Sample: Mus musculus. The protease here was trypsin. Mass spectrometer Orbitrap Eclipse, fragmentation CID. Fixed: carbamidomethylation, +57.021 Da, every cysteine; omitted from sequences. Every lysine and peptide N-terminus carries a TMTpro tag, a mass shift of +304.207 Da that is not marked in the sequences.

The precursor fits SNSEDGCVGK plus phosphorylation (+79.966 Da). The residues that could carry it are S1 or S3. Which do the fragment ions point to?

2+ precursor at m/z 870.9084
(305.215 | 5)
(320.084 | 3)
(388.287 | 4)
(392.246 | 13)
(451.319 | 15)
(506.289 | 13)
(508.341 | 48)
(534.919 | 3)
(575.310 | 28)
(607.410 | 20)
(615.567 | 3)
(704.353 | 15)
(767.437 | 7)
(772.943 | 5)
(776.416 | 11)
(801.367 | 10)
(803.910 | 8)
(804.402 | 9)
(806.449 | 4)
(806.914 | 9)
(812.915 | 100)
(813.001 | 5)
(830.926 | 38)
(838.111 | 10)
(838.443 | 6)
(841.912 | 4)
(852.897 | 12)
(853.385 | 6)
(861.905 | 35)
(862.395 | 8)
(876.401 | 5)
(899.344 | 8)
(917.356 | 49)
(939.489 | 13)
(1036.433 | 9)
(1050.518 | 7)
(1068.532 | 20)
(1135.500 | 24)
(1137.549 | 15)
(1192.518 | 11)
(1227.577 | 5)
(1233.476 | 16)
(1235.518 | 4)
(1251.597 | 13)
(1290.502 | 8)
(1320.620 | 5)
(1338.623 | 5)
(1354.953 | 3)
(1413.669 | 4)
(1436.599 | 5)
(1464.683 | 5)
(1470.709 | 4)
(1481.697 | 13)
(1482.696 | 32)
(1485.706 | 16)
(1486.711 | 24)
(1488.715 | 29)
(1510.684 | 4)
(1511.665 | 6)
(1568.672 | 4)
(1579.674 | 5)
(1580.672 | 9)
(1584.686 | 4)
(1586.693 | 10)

The modification is located at S3, i.e. SNS[Phospho]EDGCVGK. The site that agrees with b(1) at 392.246, b(2) at 506.289 and y(8) at 1235.518 is S3 and not S1.

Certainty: confident
What each peak is: 917.356 b(5) | 508.341 y(2) | 861.905 precursor-H2O(2+) | 575.310 b(3)-H3PO4 | 1135.500 b(8)-H3PO4 | 1068.532 y(7) | 607.410 y(3) | 1233.476 b(8) | 1137.549 y(8)-H3PO4 | 451.319 y(1) | 704.353 b(4)-H3PO4 | 506.289 b(2) | 392.246 b(1) | 939.489 y(6) | 1251.597 y(9)-H3PO4 | 1192.518 b(9)-H3PO4 | 1036.433 b(7)-H3PO4 | 1290.502 b(9) | 899.344 b(5)-H2O | 862.395 precursor-NH3(2+) | 1050.518 y(7)-H2O | 767.437 y(4) | 305.215 whole tag | 876.401 b(6)-H3PO4 | 1235.518 y(8)